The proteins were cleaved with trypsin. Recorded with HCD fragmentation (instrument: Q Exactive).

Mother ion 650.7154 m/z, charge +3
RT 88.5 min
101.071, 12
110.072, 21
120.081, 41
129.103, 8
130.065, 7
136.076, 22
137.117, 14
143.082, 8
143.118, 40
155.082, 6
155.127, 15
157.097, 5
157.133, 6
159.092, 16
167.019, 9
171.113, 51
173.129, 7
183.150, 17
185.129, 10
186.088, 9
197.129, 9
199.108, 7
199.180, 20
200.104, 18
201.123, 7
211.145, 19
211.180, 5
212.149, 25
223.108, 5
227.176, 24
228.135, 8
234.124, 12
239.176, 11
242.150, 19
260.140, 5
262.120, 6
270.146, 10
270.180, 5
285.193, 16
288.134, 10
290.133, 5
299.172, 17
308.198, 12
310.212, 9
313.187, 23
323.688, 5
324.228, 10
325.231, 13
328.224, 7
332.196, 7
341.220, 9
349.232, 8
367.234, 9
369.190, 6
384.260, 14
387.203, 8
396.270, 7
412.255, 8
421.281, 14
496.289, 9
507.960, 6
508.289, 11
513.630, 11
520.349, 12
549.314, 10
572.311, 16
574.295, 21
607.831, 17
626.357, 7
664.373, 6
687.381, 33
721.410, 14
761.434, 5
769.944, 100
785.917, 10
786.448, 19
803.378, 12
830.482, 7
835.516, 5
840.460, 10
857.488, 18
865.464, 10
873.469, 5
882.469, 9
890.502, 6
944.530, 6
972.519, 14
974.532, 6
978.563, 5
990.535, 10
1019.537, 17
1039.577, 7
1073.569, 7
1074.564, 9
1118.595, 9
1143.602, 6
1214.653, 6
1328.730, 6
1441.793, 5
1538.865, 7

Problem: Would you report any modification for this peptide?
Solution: Yes. On the peptide: a heavy SILAC label on K20.

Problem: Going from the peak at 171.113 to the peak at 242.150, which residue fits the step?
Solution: That is a gap of 71.037, so it matches alanine (A) (residue mass 71.037).

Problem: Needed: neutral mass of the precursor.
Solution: 1949.124 Da, i.e. (m/z − 1.00728) × 3.

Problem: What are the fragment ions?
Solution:
m/z 101.071: Imm-Q
m/z 110.072: Imm-H
m/z 137.117: y1-H2O
m/z 143.118: a2
m/z 155.127: y1
m/z 171.113: b2
m/z 200.104: int AAG
m/z 212.149: y2
m/z 242.150: b3
m/z 299.172: b4
m/z 308.198: int LPP
m/z 313.187: int QAL
m/z 324.228: int PIL
m/z 325.231: y3
m/z 384.260: a5
m/z 396.270: y4
m/z 412.255: b5
m/z 421.281: int LPPI
m/z 520.349: int PPILV
m/z 607.831: y12-NH3++
m/z 664.373: y13-NH3++
m/z 721.410: y14++
m/z 761.434: y15-NH3++
m/z 769.944: y15++
m/z 882.469: y9
m/z 890.502: y18++
m/z 1019.537: y10
m/z 1118.595: y11
m/z 1214.653: y12-NH3
m/z 1538.865: y15

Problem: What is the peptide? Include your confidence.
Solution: VAAGLPPILVHTDAAQALGK[Label:13C(6)15N(2)] (almost certain, 99%)